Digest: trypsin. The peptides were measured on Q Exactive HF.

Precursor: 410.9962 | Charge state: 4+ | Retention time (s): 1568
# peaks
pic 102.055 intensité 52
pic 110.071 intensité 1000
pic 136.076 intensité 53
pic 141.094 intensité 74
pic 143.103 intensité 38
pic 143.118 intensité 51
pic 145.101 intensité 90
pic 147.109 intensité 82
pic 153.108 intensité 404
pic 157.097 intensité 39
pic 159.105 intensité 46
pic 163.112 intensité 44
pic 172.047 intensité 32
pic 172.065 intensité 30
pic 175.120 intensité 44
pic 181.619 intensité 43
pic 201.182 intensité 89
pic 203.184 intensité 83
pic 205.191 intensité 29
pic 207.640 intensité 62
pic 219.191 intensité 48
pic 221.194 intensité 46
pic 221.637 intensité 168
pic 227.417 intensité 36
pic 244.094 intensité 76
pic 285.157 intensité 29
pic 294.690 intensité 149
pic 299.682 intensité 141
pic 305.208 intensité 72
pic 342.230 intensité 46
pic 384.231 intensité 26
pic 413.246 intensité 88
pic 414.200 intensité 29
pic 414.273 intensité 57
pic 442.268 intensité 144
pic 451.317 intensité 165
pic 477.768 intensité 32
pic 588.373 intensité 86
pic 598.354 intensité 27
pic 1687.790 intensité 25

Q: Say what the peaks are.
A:
- 102.055: immonium E
- 110.071: immonium H
- 157.097: int VG
- 221.637: b1++
- 285.157: int GLN
- 294.690: y2++
- 299.682: b3++
- 413.246: b5++
- 414.273: a1
- 442.268: b1
- 451.317: y1
- 477.768: b6++
- 588.373: y2
- 598.354: b3

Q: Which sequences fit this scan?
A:
1. [iTRAQ8plex]-HVGLNEVHK[iTRAQ8plex] (near certain, 99%)

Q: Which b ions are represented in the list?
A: b1, b3, b5 and b6.

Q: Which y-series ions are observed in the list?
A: y1 and y2.

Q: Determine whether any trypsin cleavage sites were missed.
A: None.